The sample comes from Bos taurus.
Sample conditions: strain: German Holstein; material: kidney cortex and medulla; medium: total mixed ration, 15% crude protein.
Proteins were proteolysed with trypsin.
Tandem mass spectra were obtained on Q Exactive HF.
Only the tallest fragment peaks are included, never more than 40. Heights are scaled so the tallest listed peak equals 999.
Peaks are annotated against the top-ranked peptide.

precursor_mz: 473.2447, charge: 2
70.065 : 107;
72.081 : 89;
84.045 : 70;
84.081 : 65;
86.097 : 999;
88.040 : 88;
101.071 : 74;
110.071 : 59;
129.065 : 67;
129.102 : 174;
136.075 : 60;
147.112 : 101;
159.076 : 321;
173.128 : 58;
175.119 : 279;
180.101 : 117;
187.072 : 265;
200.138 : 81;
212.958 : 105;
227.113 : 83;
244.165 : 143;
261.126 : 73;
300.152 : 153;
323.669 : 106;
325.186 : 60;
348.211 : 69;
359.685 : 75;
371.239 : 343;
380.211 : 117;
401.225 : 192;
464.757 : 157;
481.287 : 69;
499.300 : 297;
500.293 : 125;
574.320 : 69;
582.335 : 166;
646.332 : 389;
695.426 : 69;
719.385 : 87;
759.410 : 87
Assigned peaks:
* 86.097 = immonium L/I
* 646.332 = y_5+
* 371.239 = y_3+
* 159.076 = a_2+
* 499.300 = y_4+
* 175.119 = y_1+
* 187.072 = b_2+
* 582.335 = y_5-CH4SO+
* 300.152 = b_3+
* 380.211 = y_6++
* 70.065 = immonium P
* 323.669 = y_5++
* 72.081 = immonium V
* 88.040 = a_1+
* 759.410 = y_6+
* 101.071 = immonium Q
* 261.126 = internal LM(+15.99)
* 84.045 = immonium Q-NH3
* 481.287 = y_4-H2O+
* 348.211 = y_6-CH4SO++
* 325.186 = internal QPV
Candidate peptides:
  DALM(+15.99)QPVR, very strong
Explained intensity: 69%
Bonds covered: 5 of 7
Protein: Vacuolar protein sorting-associated protein 4B (VPS4B, Q0VD48)
Location: 347-354
Measured neutral mass: 944.475 Da